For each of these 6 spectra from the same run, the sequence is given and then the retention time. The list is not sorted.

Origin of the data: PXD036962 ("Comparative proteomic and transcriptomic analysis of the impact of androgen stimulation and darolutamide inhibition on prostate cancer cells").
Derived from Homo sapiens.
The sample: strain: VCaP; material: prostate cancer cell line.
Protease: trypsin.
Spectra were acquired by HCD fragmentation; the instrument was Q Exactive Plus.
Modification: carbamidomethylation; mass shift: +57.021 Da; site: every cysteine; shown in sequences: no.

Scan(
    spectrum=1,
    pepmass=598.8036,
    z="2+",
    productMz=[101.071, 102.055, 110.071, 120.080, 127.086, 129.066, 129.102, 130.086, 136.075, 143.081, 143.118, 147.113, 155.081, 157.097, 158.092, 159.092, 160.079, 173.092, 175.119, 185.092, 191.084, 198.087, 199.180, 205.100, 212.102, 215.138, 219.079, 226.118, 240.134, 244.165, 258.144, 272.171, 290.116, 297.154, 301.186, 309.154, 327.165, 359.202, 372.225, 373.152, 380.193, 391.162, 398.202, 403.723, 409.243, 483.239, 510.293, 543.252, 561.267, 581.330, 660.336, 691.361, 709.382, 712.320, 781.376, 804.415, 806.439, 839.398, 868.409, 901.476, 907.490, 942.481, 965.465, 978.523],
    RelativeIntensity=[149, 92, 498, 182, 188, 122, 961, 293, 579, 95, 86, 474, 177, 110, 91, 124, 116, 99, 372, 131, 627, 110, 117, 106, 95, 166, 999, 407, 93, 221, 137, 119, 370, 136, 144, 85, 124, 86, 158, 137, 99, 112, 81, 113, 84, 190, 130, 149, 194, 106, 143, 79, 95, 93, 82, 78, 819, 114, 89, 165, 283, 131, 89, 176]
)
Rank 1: M[Oxidation]AATPGAATYVK
Probability correct: 99%
Also possible: none
Ions assigned: 219.079: b2 | 129.102: y1-H2O | 806.439: y8 | 191.084: a2 | 136.075: immonium Y | 147.113: y1 | 226.118: b3-CH4SO | 290.116: b3 | 130.086: y1-NH3 | 907.490: y9 | 561.267: internal PGAATY | 155.081: b2-CH4SO | 978.523: y10 | 101.071: internal GA-CO | 373.152: b4-H2O | 297.154: internal PGAA | 510.293: y4 | 327.165: b4-CH4SO | 129.066: internal GA | 403.723: y8++ | 391.162: b4 | 581.330: y5 | 173.092: internal AT | 709.382: y7 | 143.081: internal AA | 409.243: y3 | 398.202: internal PGAAT
Eluted at 32.9 min

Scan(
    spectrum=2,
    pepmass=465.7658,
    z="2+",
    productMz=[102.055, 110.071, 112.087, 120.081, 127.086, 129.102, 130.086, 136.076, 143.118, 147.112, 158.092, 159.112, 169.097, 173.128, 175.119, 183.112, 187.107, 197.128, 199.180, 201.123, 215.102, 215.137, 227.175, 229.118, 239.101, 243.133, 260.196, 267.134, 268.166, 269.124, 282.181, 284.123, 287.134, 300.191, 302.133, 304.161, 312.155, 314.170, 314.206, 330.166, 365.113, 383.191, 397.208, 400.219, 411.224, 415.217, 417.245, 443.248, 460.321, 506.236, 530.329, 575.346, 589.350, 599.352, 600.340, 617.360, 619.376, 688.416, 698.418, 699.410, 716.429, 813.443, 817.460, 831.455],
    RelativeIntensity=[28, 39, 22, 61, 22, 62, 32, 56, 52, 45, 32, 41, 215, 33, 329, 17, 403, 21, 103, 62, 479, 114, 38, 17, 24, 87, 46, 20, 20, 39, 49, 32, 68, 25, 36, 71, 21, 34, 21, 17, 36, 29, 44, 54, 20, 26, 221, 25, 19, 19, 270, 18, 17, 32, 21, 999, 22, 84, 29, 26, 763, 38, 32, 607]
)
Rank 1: VDVSLIER
Probability correct: 99%
Also possible: none
Ions assigned: 617.360: y5 | 716.429: y6 | 831.455: y7 | 215.102: b2 | 187.107: a2 | 175.119: y1 | 530.329: y4 | 417.245: y3 | 215.137: internal IE-CO | 199.180: internal LI-CO | 243.133: internal IE | 304.161: y2 | 287.134: y2-NH3 | 201.123: internal SL | 400.219: y3-NH3 | 282.181: internal VSL-H2O | 813.443: y7-H2O | 227.175: internal LI | 302.133: internal DVS | 314.170: b3 | 173.128: internal SL-CO | 284.123: internal DVS-H2O | 158.092: y1-NH3 | 599.352: y5-H2O | 383.191: b4-H2O | 698.418: y6-H2O | 102.055: immonium E | 415.217: internal DVSL | 443.248: internal SLIE | 300.191: internal VSL | 112.087: immonium R-NH3 | 600.340: y5-NH3 | 314.206: internal SLI | 183.112: internal SL-H2O
Eluted at 52.4 min

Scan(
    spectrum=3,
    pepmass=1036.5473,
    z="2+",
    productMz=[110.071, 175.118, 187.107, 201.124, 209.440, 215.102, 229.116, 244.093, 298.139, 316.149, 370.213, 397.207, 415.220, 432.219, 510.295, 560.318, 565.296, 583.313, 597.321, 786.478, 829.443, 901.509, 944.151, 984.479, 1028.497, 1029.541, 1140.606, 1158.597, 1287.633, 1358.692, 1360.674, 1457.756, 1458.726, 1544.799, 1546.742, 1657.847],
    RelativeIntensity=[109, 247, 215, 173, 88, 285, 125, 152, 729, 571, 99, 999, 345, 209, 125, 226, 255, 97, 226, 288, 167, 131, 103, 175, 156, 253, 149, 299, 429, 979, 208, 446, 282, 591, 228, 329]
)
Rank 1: DVTVLSVAEEQDLLKQER
Probability correct: 99%
Also possible: none
Ions assigned: 397.207: b4-H2O | 1358.692: y11 | 298.139: b3-H2O | 1544.799: y13 | 316.149: b3 | 1457.756: y12 | 1287.633: y10 | 415.220: b4 | 1657.847: y14 | 1158.597: y9 | 786.478: y6 | 215.102: b2 | 175.118: y1 | 597.321: b6-H2O | 560.318: y4 | 187.107: a2 | 432.219: y3 | 201.124: internal VT | 829.443: y14++ | 244.093: internal QD | 1140.606: y9-H2O | 901.509: y7 | 229.116: internal DL | 510.295: b5-H2O
Eluted at 71.0 min

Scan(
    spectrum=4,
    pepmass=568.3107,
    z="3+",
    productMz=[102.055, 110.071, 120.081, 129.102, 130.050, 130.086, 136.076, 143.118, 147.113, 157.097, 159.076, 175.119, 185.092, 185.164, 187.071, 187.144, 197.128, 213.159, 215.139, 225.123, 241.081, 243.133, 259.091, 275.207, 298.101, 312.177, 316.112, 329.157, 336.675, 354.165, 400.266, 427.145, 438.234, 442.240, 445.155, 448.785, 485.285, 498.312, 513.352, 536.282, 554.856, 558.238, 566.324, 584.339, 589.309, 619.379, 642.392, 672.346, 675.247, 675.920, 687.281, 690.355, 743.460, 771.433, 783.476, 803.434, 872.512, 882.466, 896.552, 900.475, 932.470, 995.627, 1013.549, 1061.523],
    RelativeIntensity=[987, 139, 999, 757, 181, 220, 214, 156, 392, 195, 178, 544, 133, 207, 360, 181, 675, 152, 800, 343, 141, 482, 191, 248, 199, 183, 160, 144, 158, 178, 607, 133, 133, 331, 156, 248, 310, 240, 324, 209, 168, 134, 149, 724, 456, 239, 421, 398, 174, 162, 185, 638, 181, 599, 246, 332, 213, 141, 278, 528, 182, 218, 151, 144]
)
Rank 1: RGDIFTLEEELPKR
Probability correct: 99%
Also possible: none
Ions assigned: 120.081: immonium F | 102.055: immonium E | 690.355: b6 | 400.266: y3 | 771.433: y6 | 175.119: y1 | 900.475: y7 | 589.309: b5 | 642.392: y5 | 672.346: b6-H2O | 803.434: b7 | 442.240: b4 | 513.352: y4 | 336.675: b6-H2O++ | 1061.523: b9 | 329.157: b3 | 882.466: y7-H2O
Eluted at 61.8 min

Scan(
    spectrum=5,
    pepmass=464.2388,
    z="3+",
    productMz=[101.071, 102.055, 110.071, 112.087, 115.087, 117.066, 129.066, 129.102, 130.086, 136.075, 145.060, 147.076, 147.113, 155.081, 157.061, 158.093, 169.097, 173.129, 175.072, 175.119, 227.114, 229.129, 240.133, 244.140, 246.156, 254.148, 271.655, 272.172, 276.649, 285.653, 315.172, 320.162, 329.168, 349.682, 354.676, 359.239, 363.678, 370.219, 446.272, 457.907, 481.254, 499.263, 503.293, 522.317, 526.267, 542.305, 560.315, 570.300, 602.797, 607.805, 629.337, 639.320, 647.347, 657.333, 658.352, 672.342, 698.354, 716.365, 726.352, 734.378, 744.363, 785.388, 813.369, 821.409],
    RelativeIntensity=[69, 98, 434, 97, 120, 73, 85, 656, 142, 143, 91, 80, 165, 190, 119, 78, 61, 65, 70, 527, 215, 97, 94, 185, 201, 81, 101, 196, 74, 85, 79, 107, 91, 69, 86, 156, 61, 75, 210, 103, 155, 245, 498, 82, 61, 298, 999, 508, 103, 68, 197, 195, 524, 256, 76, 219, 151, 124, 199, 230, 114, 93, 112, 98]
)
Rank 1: SRPGTASSSGGSIAR
Probability correct: 99%
Also possible: none
Ions assigned: 560.315: y6 | 175.119: y1 | 647.347: y7 | 570.300: b6 | 503.293: y5 | 542.305: y6-H2O | 657.333: b7 | 499.263: b5 | 734.378: y8 | 227.114: b2-NH3 | 446.272: y4 | 246.156: y2 | 726.352: b8-H2O | 629.337: y7-H2O | 639.320: b7-H2O | 155.081: internal PG | 244.140: b2 | 359.239: y3 | 481.254: b5-H2O | 716.365: y8-H2O | 157.061: internal SS-H2O | 744.363: b8 | 320.162: b7-H2O++ | 271.655: y6-H2O++ | 821.409: y9 | 229.129: y2-NH3 | 112.087: immonium R-NH3 | 329.168: b7++ | 145.060: internal SG | 285.653: b6++ | 147.076: internal SS-CO | 315.172: y7-H2O++ | 158.093: y1-NH3 | 276.649: b6-H2O++ | 117.066: internal SG-CO | 175.072: internal SS | 363.678: b8-H2O++
Eluted at 18.9 min

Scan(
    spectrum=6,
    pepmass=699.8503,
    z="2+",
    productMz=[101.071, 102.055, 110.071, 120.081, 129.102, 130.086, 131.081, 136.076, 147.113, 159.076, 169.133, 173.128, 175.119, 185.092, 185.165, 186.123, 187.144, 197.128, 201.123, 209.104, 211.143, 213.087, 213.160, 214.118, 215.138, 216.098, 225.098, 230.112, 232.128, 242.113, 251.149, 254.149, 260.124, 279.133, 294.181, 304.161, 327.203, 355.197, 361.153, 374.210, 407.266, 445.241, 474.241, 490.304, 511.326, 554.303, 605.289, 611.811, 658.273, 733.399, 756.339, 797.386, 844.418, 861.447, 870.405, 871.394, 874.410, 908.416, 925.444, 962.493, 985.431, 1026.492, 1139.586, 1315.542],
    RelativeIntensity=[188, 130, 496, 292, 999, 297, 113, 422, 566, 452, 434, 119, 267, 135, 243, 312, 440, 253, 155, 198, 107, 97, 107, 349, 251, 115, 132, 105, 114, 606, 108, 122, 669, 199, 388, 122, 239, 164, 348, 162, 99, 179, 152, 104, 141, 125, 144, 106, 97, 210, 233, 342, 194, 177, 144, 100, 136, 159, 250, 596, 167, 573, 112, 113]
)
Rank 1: TGTLTQNEM[Oxidation]IFK
Probability correct: 99%
Also possible: none
Ions assigned: 129.102: y1-H2O | 260.124: b3 | 242.113: b3-H2O | 962.493: y8-CH4SO | 1026.492: y8 | 147.113: y1 | 159.076: b2 | 294.181: y2 | 797.386: y6 | 130.086: y1-NH3 | 120.081: immonium F | 925.444: y7 | 101.071: immonium Q | 861.447: y7-CH4SO | 355.197: b4-H2O | 908.416: y7-NH3 | 102.055: immonium E | 554.303: y4 | 232.128: a3 | 131.081: a2 | 1139.586: y9 | 611.811: y10-H2O++ | 490.304: y4-CH4SO | 407.266: y3
Eluted at 50.8 min